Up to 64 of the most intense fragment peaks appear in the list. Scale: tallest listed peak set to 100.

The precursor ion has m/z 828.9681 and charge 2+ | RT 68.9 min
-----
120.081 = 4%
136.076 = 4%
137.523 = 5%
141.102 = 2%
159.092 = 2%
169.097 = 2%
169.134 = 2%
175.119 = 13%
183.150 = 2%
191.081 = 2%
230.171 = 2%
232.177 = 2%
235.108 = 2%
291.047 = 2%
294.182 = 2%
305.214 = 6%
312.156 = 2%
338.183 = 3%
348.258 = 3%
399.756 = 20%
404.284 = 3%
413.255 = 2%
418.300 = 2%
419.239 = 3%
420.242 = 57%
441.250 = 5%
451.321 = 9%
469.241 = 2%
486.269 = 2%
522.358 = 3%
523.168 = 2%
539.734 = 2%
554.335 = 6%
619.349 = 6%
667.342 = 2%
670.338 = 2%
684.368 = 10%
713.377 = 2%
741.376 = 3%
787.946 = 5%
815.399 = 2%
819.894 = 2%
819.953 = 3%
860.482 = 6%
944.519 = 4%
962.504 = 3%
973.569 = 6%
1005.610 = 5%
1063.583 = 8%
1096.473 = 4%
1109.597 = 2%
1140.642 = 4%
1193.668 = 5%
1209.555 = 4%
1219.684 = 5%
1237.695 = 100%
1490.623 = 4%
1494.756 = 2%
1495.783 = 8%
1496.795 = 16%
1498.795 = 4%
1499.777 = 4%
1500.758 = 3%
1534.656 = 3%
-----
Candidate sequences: {"[+304.2071]-DPPVFIPTPVDR": "99%"}
PTMs: a TMTpro tag on the N-terminus | Precursor error: +0.5 ppm | Backbone bonds with an ion: 7 of 11 | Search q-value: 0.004 | From protein: MKIAA0225 protein (Nup205, Q6ZQG1) | Residues whose order the peaks leave open: P3-V4, P7-T8, P9-D11
Fragment matches: 120.081 imm(F) | 175.119 y1 | 294.182 int PPV | 305.214 tag ion | 312.156 int PVD | 420.242 b1 | 441.250 int PPVF | 469.241 y4-NH3 | 486.269 y4 | 554.335 int PPVFI | 619.349 y11++ | 667.342 y6-NH3 | 684.368 y6 | 860.482 b5 | 944.519 y8 | 973.569 b6 | 1140.642 y10 | 1219.684 y11-H2O | 1237.695 y11

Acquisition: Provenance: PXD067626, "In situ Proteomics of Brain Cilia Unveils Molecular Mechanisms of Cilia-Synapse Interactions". Organism(s): Mus musculus. Sample details: extract: streptavidin-enriched biotinylated proteins; fraction: fraction 6. Peptides were produced with trypsin as the protease. These are HCD spectra.